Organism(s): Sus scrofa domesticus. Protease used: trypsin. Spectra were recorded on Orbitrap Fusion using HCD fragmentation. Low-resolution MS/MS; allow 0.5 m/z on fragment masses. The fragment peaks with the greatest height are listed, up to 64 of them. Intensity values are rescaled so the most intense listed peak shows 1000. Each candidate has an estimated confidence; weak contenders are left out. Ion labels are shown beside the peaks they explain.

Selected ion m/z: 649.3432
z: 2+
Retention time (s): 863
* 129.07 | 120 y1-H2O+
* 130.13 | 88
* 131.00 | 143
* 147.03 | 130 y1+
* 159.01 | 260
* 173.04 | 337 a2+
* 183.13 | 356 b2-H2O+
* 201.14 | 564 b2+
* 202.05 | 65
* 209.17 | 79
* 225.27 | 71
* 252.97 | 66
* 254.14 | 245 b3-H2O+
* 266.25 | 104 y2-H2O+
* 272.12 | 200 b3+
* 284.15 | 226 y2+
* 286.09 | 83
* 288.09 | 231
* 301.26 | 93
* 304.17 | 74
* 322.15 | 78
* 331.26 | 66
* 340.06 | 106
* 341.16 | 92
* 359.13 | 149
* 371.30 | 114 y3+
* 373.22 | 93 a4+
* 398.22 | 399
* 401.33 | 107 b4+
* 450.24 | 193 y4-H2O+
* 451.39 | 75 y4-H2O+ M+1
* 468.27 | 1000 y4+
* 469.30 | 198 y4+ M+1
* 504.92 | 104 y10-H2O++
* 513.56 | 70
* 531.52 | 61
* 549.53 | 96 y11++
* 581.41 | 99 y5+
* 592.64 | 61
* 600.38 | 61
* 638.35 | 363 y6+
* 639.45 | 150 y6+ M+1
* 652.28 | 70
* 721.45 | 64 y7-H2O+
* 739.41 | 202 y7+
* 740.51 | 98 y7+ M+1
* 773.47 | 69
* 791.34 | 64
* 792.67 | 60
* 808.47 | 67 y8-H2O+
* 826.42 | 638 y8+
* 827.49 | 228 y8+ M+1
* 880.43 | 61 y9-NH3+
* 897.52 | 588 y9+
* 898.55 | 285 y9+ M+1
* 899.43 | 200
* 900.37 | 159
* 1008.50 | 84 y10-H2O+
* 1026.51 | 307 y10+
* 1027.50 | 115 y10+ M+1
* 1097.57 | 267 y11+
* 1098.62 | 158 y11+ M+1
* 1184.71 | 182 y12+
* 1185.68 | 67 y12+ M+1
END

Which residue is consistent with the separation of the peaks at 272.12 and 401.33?
The gap is 129.21, which matches glutamate (E), residue mass 129.04.

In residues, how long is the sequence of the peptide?
Number of residues: 13.

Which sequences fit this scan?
{"ISAEASTGLPSHK": "99%"}

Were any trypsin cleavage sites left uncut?
None were missed.